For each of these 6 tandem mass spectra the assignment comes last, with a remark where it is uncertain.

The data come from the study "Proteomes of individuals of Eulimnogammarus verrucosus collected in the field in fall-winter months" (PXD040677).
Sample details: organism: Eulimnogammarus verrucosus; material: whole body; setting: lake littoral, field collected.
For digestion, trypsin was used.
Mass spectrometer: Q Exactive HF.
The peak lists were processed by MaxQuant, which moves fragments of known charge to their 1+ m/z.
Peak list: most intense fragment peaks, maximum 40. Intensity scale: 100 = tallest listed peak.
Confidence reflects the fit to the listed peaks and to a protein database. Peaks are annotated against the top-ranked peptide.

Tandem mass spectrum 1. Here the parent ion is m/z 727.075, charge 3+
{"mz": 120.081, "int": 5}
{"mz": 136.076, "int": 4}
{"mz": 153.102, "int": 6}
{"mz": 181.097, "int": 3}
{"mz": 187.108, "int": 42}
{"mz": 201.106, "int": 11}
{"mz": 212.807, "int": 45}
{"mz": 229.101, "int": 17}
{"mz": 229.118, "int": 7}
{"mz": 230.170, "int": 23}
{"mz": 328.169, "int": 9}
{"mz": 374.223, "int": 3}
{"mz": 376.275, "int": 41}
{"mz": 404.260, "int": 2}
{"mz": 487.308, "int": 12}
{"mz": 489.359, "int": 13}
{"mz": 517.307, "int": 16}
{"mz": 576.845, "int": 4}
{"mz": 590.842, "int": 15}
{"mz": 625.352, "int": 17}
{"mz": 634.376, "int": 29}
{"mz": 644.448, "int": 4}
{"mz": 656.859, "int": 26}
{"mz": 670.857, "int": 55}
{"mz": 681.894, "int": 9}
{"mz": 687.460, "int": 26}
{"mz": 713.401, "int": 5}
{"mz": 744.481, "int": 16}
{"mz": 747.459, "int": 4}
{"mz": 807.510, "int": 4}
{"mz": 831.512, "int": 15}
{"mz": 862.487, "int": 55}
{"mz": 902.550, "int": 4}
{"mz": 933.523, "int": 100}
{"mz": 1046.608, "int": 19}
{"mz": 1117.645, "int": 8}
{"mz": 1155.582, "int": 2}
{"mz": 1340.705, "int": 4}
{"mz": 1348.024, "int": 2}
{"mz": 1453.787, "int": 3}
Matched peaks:
- y1, 376.275
- b2, 487.308
- b3, 634.376
- b4, 747.459
- b5, 862.487
- immonium F, 120.081
- tag ion, 230.170
Candidates, best first:
1) K(tmt)EFLDREVAEVEEK(tmt) 40%
2) anything else 60%

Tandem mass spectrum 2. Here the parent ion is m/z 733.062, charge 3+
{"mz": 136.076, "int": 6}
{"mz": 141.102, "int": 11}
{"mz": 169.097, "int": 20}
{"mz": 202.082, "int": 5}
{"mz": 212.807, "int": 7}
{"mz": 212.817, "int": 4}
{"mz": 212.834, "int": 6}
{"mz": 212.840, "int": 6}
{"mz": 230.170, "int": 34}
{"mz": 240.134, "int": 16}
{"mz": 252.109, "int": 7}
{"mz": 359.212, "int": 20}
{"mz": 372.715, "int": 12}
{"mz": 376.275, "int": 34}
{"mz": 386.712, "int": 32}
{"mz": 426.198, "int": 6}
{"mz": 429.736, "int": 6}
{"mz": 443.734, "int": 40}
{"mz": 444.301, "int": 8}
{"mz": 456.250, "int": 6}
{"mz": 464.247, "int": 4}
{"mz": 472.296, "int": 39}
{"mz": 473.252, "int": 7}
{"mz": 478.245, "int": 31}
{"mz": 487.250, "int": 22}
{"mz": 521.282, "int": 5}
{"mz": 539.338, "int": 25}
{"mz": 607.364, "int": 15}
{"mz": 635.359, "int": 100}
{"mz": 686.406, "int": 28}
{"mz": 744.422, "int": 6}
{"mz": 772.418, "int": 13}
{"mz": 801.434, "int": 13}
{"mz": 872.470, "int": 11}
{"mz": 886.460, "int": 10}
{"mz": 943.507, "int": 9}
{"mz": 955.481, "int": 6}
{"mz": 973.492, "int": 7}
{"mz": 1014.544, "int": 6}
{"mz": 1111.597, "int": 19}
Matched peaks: no assignments
Candidates, best first: no peptide assigned

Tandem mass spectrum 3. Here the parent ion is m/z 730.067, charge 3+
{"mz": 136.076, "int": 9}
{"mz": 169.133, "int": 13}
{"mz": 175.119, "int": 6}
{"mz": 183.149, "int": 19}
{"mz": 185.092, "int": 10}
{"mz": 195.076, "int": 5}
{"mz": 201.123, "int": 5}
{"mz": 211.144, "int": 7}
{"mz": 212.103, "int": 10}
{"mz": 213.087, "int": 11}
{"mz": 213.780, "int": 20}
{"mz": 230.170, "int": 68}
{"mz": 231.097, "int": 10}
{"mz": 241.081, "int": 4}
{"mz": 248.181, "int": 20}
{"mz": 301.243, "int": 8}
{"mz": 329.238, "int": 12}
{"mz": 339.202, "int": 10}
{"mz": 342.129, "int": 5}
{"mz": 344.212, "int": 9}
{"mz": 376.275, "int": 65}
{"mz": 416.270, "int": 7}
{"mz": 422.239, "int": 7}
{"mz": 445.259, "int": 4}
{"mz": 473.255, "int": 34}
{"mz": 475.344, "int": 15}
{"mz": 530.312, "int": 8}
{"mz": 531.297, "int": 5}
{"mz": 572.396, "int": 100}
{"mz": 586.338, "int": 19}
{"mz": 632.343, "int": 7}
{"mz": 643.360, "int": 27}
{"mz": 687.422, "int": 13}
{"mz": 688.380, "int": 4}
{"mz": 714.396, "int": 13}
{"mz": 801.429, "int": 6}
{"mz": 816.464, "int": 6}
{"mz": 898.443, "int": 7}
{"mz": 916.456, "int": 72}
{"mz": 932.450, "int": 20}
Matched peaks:
- y1, 376.275
- y2, 475.344
- y3, 572.396
- b1, 344.212
- b2, 473.255
- b3, 586.338
- b4, 643.360
- b5, 714.396
- b6, 801.429
- b7, 916.456
- b7-H2O, 898.443
- a2, 445.259
- internal PL-CO, 183.149
- internal DP-CO, 185.092
- internal PL, 211.144
- internal DP, 213.087
- internal TE, 231.097
- internal PLQ, 339.202
- tag ion, 230.170
Candidates, best first:
1) (tmt)-NEIGASDPLQTEEPVK(tmt) selected as M+3 99%
Intensity explained: 72%

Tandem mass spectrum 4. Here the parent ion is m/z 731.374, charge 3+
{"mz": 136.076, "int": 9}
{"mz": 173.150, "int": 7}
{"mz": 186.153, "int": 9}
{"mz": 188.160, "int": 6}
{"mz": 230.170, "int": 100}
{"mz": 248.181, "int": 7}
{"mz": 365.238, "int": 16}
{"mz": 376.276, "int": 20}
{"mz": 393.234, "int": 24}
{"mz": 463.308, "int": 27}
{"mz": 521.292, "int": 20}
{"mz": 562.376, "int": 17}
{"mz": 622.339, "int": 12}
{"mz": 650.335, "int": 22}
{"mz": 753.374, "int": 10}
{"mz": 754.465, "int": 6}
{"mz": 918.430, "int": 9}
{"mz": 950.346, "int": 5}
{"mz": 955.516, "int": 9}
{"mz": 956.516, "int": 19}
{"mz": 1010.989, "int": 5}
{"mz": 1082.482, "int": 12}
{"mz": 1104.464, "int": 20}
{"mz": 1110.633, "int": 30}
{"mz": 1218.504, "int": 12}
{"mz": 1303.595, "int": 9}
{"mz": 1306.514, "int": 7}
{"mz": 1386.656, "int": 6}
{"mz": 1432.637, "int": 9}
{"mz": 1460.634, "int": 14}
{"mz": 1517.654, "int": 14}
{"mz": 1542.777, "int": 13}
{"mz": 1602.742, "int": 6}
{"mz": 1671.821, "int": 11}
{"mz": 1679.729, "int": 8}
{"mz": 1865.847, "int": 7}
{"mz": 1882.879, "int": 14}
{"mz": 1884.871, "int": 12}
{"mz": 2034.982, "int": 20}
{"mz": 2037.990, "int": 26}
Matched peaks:
- y1, 376.276
- y2, 463.308
- y3, 562.376
- y8, 1110.633
- y11, 1542.777
- y12, 1671.821
- b1, 393.234
- b2, 521.292
- b3, 650.335
- b6, 1082.482
- b9, 1460.634
- b10, 1517.654
- a1, 365.238
- a3, 622.339
- a9, 1432.637
- immonium Y, 136.076
- tag ion, 230.170
Candidates, best first:
1) (tmt)-YQEWMDNLEGIVSK(tmt) plus a sodium ion in place of a proton (+21.982 Da), site not determined 90%

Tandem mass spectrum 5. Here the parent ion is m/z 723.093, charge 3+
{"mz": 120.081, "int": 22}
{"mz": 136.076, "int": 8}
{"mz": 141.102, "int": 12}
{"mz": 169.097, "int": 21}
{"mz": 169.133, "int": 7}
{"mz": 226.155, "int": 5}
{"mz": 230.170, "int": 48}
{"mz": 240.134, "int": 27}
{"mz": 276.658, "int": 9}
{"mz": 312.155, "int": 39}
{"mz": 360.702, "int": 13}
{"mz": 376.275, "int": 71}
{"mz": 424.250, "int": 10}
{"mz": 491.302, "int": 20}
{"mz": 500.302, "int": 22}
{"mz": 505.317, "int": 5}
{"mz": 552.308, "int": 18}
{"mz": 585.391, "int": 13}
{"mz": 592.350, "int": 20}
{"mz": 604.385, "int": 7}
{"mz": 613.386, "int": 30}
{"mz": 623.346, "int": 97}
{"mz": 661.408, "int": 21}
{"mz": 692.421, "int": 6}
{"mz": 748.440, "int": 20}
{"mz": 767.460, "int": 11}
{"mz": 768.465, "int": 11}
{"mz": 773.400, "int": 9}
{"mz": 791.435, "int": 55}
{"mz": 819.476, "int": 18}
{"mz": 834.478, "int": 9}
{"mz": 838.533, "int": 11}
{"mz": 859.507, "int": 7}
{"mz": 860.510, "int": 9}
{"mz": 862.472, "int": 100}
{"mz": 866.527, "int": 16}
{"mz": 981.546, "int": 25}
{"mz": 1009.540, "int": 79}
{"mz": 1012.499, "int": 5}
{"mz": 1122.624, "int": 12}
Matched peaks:
- y1, 376.275
- y2, 505.317
- y3, 592.350
- y6, 859.507
- b3, 500.302
- b4, 613.386
- b6, 767.460
- a4, 585.391
- tag ion, 230.170
Candidates, best first:
1) (tmt)-GVNLPGTIVDLPAVSEK(tmt) 80%
2) anything else 20%

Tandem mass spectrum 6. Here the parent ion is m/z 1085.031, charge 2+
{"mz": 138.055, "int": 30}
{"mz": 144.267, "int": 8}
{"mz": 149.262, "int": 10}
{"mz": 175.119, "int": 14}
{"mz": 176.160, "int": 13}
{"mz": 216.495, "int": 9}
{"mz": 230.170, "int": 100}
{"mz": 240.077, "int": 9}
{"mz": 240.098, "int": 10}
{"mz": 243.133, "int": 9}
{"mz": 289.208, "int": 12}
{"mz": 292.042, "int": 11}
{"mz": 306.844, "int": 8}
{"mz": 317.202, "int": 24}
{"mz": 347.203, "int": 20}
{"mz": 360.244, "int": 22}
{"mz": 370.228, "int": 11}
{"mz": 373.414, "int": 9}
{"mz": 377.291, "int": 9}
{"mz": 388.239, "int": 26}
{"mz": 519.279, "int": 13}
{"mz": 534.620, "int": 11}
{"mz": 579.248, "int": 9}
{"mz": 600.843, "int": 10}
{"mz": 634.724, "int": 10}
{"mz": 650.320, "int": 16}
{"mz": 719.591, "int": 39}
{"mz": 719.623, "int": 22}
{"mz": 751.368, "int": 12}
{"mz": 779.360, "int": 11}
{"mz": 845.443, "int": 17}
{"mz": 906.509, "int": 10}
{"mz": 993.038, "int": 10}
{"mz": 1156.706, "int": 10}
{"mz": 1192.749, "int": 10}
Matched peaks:
- y1, 175.119
- y3, 347.203
- y7, 845.443
- b1, 317.202
- b2, 388.239
- b3, 519.279
- b4, 650.320
- b5, 779.360
- b2-H2O, 370.228
- a1, 289.208
- a2, 360.244
- a5, 751.368
- tag ion, 230.170
Candidates, best first:
1) (tmt)-SAMMEGSGTLEQQLEATR selected as M+1 90%
Intensity explained: 52%